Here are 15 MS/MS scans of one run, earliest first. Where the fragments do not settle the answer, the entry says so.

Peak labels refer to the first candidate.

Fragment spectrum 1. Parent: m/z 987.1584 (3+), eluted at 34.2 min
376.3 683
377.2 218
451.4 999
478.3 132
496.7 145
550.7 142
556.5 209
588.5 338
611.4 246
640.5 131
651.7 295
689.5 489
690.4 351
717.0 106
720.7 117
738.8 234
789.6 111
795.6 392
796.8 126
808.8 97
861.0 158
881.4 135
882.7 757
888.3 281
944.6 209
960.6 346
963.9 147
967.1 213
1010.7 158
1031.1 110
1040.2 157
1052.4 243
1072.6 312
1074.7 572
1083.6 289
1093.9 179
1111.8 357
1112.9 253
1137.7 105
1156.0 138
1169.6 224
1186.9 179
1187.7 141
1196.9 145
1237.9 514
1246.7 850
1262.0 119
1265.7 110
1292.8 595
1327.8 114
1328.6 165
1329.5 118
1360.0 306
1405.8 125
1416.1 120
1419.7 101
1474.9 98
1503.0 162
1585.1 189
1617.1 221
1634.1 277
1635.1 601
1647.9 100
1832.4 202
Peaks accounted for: 451.4: y1 +K(+304.21), 550.7: y2 +V, 651.7: y3 +T, 795.6: y5 +GS, 882.7: y6 +S, 1010.7: y7 +Q, 556.5: y8^2 +T, 1052.4: y19^2, 1292.8: y24^2, 376.3: b1 +(+304.21)-A, 588.5: b3 +PN(+0.98), 689.5: b4 +T, 1072.6: b9, 861.0: b16^2, 808.8: b15-H2O^2, 1196.9: b23-H2O^2, 944.6: b7 or y16^2, 1111.8: y8 or b21^2, 1186.9: y22^2 or b10, 377.2: b1 M+1
Assignment: (+304.21)-APN(+0.98)TPASGANGDGSMSQTQSGSTVK(+304.21)
Confidence: 90%
Molecular formula: C108[13C]14H201N31[15N]4O47S; Cleavages seen: 13 of 24; From protein: Protease 1 (P15636)

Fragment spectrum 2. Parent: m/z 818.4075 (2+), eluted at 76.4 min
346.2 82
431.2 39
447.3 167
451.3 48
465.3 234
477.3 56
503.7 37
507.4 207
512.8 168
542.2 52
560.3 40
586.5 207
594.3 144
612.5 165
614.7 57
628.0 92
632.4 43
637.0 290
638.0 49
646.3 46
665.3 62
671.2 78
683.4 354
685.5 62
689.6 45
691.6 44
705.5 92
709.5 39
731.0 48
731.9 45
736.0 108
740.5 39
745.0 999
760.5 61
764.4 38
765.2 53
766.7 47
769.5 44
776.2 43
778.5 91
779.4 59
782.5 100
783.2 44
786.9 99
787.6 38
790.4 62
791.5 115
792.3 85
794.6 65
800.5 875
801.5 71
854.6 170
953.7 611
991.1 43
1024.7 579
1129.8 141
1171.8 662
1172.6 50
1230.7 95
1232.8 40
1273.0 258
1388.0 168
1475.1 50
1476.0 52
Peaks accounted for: 465.3: y4, 612.5: y5 +F, 683.4: y6 +A, 782.5: y7 +V, 1129.8: y10 +PSY, 1230.7: y11 +T, 507.4: b2 +(+304.21)-TT, 691.6: b4 +PS, 854.6: b5 +Y, 953.7: b6 +V, 1024.7: b7 +A, 1171.8: b8 +F, 1273.0: b9 +T, 1388.0: b10 +D, 346.2: y3-H2O, 447.3: y4-H2O, 594.3: y5-H2O, 764.4: y7-H2O, 586.5: b3-H2O, 1172.6: b8 M+1
Assignment: (+304.21)-TTPSYVAFTDTE
Confidence: 99%
Molecular formula: C67[13C]7H111N13[15N]2O26; Cleavages seen: 9 of 11

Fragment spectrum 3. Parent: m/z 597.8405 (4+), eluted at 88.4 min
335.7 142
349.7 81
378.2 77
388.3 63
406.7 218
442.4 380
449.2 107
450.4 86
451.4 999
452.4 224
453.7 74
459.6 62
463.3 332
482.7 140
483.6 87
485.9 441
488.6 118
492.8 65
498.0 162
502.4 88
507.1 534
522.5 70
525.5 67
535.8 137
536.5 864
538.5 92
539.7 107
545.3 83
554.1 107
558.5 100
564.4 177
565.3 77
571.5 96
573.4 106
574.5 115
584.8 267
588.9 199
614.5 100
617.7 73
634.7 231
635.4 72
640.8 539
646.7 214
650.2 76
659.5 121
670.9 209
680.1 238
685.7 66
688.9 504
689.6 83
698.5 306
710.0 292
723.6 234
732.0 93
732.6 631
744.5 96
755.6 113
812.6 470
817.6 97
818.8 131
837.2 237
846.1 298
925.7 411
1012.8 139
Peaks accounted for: 451.4: y1 +K(+304.21), 442.4: y2^2 +K(+304.21), 485.9: y3^2 +S, 536.5: y4^2 +T, 688.9: y6^2 +W(+3.99)D, 732.6: y7^2 +S, 817.6: y9^2 +GL, 846.1: y10^2 +G, 698.5: b3 +(+304.21)-M(+15.99)FV, 755.6: b4 +G, 812.6: b5 +G, 925.7: b6 +L, 463.3: b6^2, 1012.8: b7 +S, 507.1: b7^2, 659.5: b9^2 +W(+3.99)D, 710.0: b10^2 +T, 498.0: b7-H2O^2, 744.5: b11-H2O^2, 571.5: a2
Assignment: (+304.21)-M(+15.99)FVGGLSW(+3.99)DTSK(+304.21)K(+304.21)
Confidence: 90%
Molecular formula: C89[13C]21H177N19[15N]6O30S; Cleavages seen: 9 of 12; From protein: Heterogeneous nuclear ribonucleoprotein A/B (HNRNPAB, Q99729)

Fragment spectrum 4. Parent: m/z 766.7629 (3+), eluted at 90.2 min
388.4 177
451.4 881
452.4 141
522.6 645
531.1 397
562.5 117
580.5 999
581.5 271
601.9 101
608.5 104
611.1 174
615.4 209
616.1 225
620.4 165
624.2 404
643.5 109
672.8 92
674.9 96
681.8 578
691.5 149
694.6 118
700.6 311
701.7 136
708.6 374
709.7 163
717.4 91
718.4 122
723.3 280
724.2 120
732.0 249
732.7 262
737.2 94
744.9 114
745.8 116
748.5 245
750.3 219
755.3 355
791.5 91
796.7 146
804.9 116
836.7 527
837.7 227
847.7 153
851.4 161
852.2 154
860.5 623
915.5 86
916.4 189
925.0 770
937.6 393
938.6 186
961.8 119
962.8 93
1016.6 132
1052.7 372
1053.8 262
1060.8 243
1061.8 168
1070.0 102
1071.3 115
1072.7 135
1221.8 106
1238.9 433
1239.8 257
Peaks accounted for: 451.4: y1 +K(+304.21), 580.5: y2 +E, 708.6: y3 +Q, 836.7: y5 +AG, 937.6: y6 +T, 1052.7: y7 +D, 1238.9: y8 +W, 1072.7: y13^2, 700.6: b4, 847.7: b5 +F, 961.8: b6 +N, 1060.8: b7 +V, 531.1: b7^2, 624.2: b8^2 +W, 681.8: b9^2 +D, 732.0: b10^2 +T, 562.5: y2-H2O, 691.5: y3-NH3, 748.5: y4-NH3, 452.4: y1 M+1, 581.5: y2 M+1, 701.7: b4 M+1, 709.7: y3 M+1, 837.7: y5 M+1, 938.6: y6 M+1, 962.8: b6 M+1, 1053.8: y7 M+1, 1061.8: b7 M+1, 1239.8: y8 M+1
Assignment: GPIK(+304.21)FNVWDTAGQEK(+304.21)
Confidence: 99%
Molecular formula: C93[13C]14H166N22[15N]4O29; Cleavages seen: 11 of 14; From protein: GTP-binding nuclear protein Ran (RAN, P62826)

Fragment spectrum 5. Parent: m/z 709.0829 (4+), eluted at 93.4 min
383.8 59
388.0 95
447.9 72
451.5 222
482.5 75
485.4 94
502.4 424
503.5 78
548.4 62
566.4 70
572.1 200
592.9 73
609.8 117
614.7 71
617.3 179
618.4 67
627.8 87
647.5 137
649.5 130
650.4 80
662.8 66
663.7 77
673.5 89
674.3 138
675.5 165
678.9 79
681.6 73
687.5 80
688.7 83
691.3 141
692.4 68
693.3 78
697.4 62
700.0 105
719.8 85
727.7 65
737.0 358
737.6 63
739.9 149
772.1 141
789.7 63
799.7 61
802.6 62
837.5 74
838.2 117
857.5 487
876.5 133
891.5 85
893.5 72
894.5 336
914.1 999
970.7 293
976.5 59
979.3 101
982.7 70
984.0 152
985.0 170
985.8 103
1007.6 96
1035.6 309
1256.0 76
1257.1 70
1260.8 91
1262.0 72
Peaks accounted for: 502.4: y4, 617.3: y5 +D, 894.5: y7 +W(+3.99)S, 447.9: y7^2, 1007.6: y8 +L, 772.1: y12^2, 675.5: b3 +(+304.21)-LQE, 719.8: b10^2, 857.5: b12^2 +C(+57.02)D, 970.7: b14^2 +LL, 876.5: y7-H2O, 647.5: a3, 687.5: y17^3 or y6-NH3, 503.5: y4 M+1
Assignment: (+304.21)-LQEVPHEGPM(+15.99)C(+57.02)DLLW(+3.99)SDPDDR
Confidence: 85%
Other candidates: another sequence or form, probability 15%
Molecular formula: C114[13C]7H186N30[15N]2O42S2; Cleavages seen: 8 of 20

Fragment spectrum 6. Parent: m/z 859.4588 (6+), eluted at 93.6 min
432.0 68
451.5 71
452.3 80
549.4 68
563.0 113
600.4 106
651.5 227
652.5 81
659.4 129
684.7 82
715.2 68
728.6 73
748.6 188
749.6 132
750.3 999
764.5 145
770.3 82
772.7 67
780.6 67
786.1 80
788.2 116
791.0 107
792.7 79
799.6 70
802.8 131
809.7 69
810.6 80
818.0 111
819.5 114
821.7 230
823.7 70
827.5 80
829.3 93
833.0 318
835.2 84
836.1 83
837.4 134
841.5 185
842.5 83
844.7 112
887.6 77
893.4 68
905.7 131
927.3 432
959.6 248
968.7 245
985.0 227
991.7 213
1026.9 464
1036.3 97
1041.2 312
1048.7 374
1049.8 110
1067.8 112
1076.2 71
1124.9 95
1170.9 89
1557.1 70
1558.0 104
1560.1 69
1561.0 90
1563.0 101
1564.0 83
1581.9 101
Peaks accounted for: 1076.2: y14^2, 1124.9: y15^2 +P, 549.4: b2 +(+304.21)-DE, 748.6: b4 +AQ, 432.0: b5^2 +N, 991.7: b6 +E, 1048.7: b7 +G, 844.7: y18^3 or b5-H2O, 1049.8: b7 M+1
Assignment: (+304.21)-DEAQNEGPATESEAPLK(+304.21)EDGLLPK(+304.21)PLSSGGEEEEK(+304.21)PR picked at isotope +1
Confidence: 60%
Other candidates: another sequence or form, probability 40%

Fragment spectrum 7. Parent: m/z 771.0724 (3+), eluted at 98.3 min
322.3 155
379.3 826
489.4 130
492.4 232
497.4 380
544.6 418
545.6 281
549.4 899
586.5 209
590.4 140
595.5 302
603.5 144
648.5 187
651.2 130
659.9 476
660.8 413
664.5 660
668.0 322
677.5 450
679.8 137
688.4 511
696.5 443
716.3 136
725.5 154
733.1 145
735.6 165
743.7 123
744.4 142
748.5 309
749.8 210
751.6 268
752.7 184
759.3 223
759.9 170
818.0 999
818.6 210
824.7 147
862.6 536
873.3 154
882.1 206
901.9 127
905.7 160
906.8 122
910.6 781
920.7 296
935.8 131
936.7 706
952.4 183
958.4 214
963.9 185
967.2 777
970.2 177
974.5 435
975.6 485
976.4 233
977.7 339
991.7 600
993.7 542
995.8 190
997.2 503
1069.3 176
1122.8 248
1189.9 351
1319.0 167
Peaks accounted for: 322.3: y2 +FR, 379.3: y3 +G, 492.4: y4 +L, 549.4: y5 +G, 677.5: y6 +Q, 748.5: y7 +A, 862.6: y8 +N, 991.7: y9 +E, 1122.8: y10 +M, 659.9: y12^2 +PV, 688.4: y13^2 +G, 824.7: y16^2 +SGQ, 664.5: b3 +(+304.21)-M(+15.99)LV, 751.6: b4 +S, 936.7: b6 +GQ, 993.7: b7 +G, 1189.9: b9 +PV, 595.5: b9^2, 725.5: b11^2 +ME, 818.0: b13^2 +NA, 882.1: b14^2 +Q, 910.6: b15^2 +G, 967.2: b16^2 +L, 995.8: b17^2 +G, 1069.3: b18^2 +F, 975.6: b7-H2O, 586.5: b9-H2O^2, 873.3: b14-H2O^2, 976.4: b7-H2O M+1
Assignment: (+304.21)-M(+15.99)LVSGQGPVMENAQGLGFR
Confidence: 90%
Molecular formula: C93[13C]7H164N26[15N]2O30S2; Cleavages seen: 14 of 18; From protein: Haloacid dehalogenase-like hydrolase domain-containing 5 (HDHD5, Q9BXW7)

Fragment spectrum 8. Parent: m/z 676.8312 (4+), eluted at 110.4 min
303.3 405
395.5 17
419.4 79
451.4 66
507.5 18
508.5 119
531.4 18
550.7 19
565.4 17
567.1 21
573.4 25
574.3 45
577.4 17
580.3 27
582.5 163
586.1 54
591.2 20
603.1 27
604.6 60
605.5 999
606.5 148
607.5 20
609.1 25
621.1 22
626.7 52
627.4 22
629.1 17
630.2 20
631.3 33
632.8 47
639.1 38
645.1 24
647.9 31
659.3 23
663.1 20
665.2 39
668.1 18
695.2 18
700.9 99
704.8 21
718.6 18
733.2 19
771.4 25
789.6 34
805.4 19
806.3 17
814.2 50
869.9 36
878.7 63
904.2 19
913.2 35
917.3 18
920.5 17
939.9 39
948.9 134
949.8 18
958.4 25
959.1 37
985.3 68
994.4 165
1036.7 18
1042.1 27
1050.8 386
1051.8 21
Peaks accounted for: 451.4: y1 +K(+304.21), 508.5: y2 +G, 605.5: y3 +P, 303.3: y3^2, 419.4: b1 +(+304.21)-N, 631.3: b3 +PD, 647.9: b9^2, 814.2: b11^2 +NW(+31.99), 878.7: b12^2 +E, 994.4: b14^2 +C(+57.02)A, 1050.8: b15^2 +I, 606.5: y3 M+1
Assignment: (+304.21)-NPDGTMNLM(+15.99)NW(+31.99)EC(+57.02)AIPGK(+304.21)
Confidence: 75%
Other candidates: (+304.21)-NPDGTM(+15.99)NLMNW(+31.99)EC(+57.02)AIPGK(+304.21), probability 10%
The fragments leave the site open.
From protein: SUMO-conjugating enzyme UBC9 (UBE2I, P63279)

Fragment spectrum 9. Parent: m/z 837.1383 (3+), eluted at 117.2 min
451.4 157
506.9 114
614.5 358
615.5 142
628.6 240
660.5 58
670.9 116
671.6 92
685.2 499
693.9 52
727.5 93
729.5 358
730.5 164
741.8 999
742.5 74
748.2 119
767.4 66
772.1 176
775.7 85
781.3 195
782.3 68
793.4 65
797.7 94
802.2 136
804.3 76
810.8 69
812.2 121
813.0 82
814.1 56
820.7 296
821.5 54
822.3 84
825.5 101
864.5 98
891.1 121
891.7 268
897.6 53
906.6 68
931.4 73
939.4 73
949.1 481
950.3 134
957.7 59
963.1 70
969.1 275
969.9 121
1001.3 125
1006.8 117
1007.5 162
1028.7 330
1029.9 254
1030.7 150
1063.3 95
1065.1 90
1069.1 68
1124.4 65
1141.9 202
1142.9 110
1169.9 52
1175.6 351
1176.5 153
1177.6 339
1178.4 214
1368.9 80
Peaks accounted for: 451.4: y1 +K(+304.21), 614.5: y2 +Y, 729.5: y3 +D, 1028.7: y5 +WL, 897.6: b2 +(+304.21)-K(+304.21)C(+57.02), 506.9: b3^2 +D, 741.8: b7^2, 891.1: b9^2 +WL, 685.2: y8^2 or b6^2, 1141.9: y6 or b4, 615.5: y2 M+1, 730.5: y3 M+1, 1029.9: y5 M+1
Assignment: (+304.21)-K(+304.21)C(+57.02)DENILWLDYK(+304.21)
Confidence: 99%
Molecular formula: C96[13C]21H184N20[15N]6O31S; Cleavages seen: 6 of 11; From protein: Pyruvate kinase PKM (PKM, P14618)

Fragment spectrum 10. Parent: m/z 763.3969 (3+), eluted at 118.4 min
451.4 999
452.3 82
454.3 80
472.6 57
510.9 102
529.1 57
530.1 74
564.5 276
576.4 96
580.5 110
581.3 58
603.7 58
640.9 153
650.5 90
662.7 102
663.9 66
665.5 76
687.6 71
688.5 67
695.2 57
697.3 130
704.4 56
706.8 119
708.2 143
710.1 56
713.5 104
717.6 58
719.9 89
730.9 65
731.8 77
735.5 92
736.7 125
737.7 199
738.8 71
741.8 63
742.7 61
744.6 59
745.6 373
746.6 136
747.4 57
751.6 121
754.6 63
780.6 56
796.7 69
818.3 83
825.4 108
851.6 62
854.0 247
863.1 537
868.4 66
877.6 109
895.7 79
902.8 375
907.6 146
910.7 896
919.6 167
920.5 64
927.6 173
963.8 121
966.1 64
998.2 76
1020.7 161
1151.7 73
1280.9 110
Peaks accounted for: 451.4: y1 +K(+304.21), 564.5: y2 +L, 665.5: y3 +T, 780.6: y4 +D, 895.7: y5 +D, 907.6: b6, 1020.7: b7 +I, 510.9: b7^2, 1151.7: b8 +M, 576.4: b8^2, 1280.9: b9 +E, 640.9: b9^2, 863.1: b13^2, 919.6: b14^2 +L, 877.6: y5-H2O, 910.7: b14-H2O^2, 452.3: y1 M+1
Assignment: (+304.21)-C(+57.02)GN(+0.98)QAAIMELDDTLK(+304.21)
Confidence: 75%
Other candidates: (+304.21)-C(+57.02)GNQ(+0.98)AAIMELDDTLK(+304.21), probability 20%
The fragments leave the site open.

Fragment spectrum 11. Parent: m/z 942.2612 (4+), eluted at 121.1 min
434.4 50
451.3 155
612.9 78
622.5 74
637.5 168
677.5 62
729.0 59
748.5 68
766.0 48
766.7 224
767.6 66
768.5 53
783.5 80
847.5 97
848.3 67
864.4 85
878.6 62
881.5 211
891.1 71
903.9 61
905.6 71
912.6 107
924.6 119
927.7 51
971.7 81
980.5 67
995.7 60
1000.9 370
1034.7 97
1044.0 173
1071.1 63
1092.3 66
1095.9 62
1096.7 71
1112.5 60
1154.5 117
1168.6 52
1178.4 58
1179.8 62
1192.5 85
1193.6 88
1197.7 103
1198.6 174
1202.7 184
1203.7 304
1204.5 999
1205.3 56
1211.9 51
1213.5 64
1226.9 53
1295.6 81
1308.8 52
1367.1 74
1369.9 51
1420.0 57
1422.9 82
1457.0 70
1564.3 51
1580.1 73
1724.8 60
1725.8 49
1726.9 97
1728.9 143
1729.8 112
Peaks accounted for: 451.3: y1 +K(+304.21), 637.5: y2 +W, 766.7: y3 +E, 881.5: y4 +D, 1226.9: y7 +MTL, 971.7: y11^2, 677.5: b3 +(+304.21)-ENE, 905.6: b5 +VE, 1034.7: b6 +E, 783.5: b8^2 +VK(+304.21), 912.6: b10^2 +EE, 847.5: b14^3, 924.6: b16^3 +MT, 1000.9: b18^3 +LD, 1044.0: b19^3 +E, 767.6: y3 M+1
Assignment: (+304.21)-ENEVEEVK(+304.21)EEGPK(+304.21)EMTLDEWK(+304.21) picked at isotope +1
Confidence: 99%
Molecular formula: C141[13C]28H270N30[15N]8O54S; Cleavages seen: 11 of 20; From protein: SERPINE1 mRNA-binding protein 1 (SERBP1, Q8NC51)

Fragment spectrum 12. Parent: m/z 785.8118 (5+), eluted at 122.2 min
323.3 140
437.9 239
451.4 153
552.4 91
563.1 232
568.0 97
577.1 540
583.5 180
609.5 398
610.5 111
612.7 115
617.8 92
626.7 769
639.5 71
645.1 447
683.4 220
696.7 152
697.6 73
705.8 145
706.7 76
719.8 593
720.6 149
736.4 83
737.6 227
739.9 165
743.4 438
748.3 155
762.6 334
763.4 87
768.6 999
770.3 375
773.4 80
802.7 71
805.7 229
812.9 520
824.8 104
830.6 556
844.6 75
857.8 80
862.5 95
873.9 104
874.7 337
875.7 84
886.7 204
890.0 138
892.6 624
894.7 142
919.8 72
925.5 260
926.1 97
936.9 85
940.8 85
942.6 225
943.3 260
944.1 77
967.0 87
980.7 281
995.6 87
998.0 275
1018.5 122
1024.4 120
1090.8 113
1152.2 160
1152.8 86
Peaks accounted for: 451.4: y1 +K(+304.21), 552.4: y2 +T, 609.5: y3 +G, 737.6: y4 +Q, 874.7: y5 +H, 437.9: y5^2, 696.7: y9^2, 770.3: y10^2 +F, 805.7: y11^2 +A, 886.7: b5, 812.9: b12^2, 940.8: b15^2 +PGT, 998.0: b16^2 +N, 639.5: b3-NH3, 610.5: y3 M+1, 875.7: y5 M+1
Assignment: (+304.21)-VDHQ(+0.98)TGPIVWGEPGTNGQHAFYQLIHQGTK(+304.21)
Confidence: 80%
Other candidates: (+304.21)-VDHQTGPIVWGEPGTN(+0.98)GQHAFYQLIHQGTK(+304.21), probability 5%; another sequence or form, probability 15%
The fragments leave the site open.
From protein: Glucose-6-phosphate isomerase (GPI, P06744)

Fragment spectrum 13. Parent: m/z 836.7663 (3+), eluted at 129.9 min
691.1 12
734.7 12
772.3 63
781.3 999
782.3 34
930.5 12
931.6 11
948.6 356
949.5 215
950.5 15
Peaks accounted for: 948.6: y8, 781.3: b8^2, 949.5: y8 M+1
Assignment: (+304.21)-IMYDLTSK(+304.21)PPGTTEW(+31.99)E
Confidence: 35%
Other candidates: another sequence or form, probability 65%

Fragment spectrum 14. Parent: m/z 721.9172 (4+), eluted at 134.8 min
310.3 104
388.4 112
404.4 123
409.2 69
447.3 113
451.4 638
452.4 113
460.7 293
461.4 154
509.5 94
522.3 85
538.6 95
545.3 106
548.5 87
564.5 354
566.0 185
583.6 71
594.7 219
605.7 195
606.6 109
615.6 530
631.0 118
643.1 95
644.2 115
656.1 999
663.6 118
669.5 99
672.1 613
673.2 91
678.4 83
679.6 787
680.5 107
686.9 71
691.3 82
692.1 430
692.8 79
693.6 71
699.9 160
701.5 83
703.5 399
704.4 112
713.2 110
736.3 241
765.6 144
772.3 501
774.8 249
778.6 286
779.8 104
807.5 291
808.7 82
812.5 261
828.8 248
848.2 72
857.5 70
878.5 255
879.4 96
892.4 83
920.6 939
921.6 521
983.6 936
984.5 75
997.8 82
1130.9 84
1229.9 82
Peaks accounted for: 451.4: y1 +K(+304.21), 564.5: y2 +I, 679.6: y3 +D, 778.6: y4 +V, 692.1: y7^2 +GN(+0.98)K(+304.21), 772.3: y8^2 +C(+57.02), 828.8: y9^2 +L, 983.6: y12^2 +PIV, 656.1: y12^3, 404.4: b1 +(+304.21)-V, 807.5: b4 +C(+57.02)EN, 920.6: b5 +I, 1229.9: b8 +PIV, 615.6: b8^2, 672.1: b9^2 +L, 452.4: y1 M+1, 680.5: y3 M+1, 808.7: b4 M+1, 921.6: b5 M+1
Assignment: (+304.21)-VC(+57.02)ENIPIVLC(+57.02)GN(+0.98)K(+304.21)VDIK(+304.21)
Confidence: 98%
Molecular formula: C109[13C]21H221N25[15N]6O36S2; Cleavages seen: 10 of 16; From protein: GTP-binding nuclear protein Ran (RAN, P62826)

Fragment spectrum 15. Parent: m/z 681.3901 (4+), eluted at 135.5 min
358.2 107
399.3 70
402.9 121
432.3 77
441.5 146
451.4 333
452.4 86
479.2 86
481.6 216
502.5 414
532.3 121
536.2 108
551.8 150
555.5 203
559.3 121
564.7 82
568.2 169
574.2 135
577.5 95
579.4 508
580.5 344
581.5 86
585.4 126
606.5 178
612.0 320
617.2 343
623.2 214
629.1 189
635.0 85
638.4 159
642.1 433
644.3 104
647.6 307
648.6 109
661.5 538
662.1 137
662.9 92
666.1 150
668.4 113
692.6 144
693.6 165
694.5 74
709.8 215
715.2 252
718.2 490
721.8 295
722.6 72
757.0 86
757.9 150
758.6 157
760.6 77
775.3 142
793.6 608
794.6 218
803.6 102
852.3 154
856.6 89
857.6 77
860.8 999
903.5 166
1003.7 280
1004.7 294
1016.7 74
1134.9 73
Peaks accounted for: 432.3: y3 +QER, 579.4: y4 +F, 793.6: y6 +TI, 1003.7: y8 +PI, 502.5: y8^2, 559.3: y9^2 +N, 555.5: b5^2, 612.0: b6^2 +L, 661.5: b7^2 +V, 718.2: b8^2 +I, 775.3: b9^2 +N, 803.6: b10^2 +G, 860.8: b11^2 +N, 692.6: y5 or y12-H2O^2, 794.6: y6 M+1
Assignment: (+304.21)-AEN(+0.98)GK(+304.21)LVINGNPITIFQER
Confidence: 95%
Molecular formula: C109[13C]14H202N28[15N]4O36; Cleavages seen: 10 of 18; From protein: Glyceraldehyde-3-phosphate dehydrogenase (GAPDH, P04406)

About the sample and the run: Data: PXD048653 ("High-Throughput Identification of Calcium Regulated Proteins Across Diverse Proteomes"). This sample is of Homo sapiens origin. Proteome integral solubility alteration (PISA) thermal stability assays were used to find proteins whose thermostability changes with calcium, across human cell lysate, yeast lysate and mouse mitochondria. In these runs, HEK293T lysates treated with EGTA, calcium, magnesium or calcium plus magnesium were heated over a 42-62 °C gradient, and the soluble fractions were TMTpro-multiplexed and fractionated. Sample details: strain: HEK293T; material: cell lysate, soluble fraction after heating; treatment: thermal gradient 42-62 °C (PISA). Cleaved with trypsin. Mass spectrometer Orbitrap Eclipse, fragmentation CID. Fragment m/z values are accurate only to about 0.5.